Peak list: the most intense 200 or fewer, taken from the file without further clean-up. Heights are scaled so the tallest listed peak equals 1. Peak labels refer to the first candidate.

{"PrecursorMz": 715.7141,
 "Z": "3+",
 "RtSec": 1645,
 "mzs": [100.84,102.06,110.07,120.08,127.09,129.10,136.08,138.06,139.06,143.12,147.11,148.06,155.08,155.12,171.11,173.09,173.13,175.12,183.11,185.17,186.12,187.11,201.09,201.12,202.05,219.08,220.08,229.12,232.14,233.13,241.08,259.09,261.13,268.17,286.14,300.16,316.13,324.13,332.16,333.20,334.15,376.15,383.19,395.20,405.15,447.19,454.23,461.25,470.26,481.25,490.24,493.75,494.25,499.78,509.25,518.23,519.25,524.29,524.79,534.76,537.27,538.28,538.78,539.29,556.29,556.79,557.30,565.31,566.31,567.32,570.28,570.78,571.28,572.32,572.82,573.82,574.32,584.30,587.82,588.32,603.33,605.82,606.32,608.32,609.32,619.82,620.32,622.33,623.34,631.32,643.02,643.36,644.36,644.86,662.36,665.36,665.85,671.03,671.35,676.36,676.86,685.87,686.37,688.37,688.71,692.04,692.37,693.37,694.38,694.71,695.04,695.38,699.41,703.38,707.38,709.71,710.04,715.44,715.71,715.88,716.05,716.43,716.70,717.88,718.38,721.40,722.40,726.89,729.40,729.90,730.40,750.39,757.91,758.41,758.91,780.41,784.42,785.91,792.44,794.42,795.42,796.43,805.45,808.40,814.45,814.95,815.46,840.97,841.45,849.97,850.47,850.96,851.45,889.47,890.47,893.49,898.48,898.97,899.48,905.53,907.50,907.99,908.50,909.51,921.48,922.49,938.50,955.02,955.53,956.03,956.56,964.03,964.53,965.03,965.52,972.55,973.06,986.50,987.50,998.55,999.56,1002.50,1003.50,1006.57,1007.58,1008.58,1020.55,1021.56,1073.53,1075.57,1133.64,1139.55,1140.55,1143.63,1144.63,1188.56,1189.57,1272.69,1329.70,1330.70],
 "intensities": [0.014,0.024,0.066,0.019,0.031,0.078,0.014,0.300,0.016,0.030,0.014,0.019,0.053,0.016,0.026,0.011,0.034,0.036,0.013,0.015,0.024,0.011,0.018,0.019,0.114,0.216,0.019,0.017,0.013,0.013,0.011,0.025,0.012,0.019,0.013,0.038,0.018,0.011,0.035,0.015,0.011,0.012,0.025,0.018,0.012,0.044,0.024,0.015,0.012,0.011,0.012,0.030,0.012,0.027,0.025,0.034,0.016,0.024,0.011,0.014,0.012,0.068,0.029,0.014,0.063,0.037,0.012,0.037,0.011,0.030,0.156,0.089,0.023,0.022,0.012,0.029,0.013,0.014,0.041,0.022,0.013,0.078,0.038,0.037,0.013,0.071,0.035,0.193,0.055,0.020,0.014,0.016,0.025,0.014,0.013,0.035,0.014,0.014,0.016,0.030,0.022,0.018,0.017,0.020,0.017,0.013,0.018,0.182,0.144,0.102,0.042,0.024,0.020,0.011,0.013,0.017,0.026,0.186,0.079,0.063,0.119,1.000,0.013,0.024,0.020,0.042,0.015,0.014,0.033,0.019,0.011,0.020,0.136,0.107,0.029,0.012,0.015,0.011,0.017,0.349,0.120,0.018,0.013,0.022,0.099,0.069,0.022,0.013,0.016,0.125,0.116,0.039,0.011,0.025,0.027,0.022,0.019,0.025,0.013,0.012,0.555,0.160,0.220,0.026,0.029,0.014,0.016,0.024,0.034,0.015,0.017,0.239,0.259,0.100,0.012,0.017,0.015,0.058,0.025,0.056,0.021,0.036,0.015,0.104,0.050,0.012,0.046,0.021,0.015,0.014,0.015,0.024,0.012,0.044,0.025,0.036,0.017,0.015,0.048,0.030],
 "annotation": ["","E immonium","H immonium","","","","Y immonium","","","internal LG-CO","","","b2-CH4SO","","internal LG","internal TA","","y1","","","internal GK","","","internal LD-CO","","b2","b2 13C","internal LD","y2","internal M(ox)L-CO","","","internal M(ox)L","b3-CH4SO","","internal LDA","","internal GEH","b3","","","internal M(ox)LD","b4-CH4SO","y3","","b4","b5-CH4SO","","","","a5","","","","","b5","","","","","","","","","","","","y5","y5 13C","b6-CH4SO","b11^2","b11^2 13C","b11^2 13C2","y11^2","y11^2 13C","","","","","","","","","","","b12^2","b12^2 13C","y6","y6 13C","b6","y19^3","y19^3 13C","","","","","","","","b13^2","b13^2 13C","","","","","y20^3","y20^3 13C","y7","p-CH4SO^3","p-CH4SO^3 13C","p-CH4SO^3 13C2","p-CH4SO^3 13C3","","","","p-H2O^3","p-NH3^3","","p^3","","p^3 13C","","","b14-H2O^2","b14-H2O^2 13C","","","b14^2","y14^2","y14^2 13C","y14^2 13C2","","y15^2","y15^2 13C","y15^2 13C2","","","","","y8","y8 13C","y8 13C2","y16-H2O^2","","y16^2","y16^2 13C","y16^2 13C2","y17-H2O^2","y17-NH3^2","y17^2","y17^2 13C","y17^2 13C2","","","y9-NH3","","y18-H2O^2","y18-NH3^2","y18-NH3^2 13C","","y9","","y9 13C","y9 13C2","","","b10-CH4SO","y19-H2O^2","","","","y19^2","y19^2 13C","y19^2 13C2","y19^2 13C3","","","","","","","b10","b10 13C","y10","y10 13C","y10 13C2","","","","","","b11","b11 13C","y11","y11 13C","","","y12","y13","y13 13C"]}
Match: AM(ox)LDALGKGEHVLTAGGLYGR (prob. 0.99)
Bond coverage: 19 of 20
Observed mass: 2144.120 Da

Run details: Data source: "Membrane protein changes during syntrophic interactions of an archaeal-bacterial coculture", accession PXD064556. The study covers Nitratidesulfovibrio vulgaris str. Hildenborough and Methanococcus maripaludis S2. Sample conditions: material: whole cells; medium: CCMA medium, anaerobic, 37 °C; time: stationary phase. Enzymatic digestion was performed using trypsin. Precursors were fragmented using HCD; instrument: Orbitrap Exploris 480.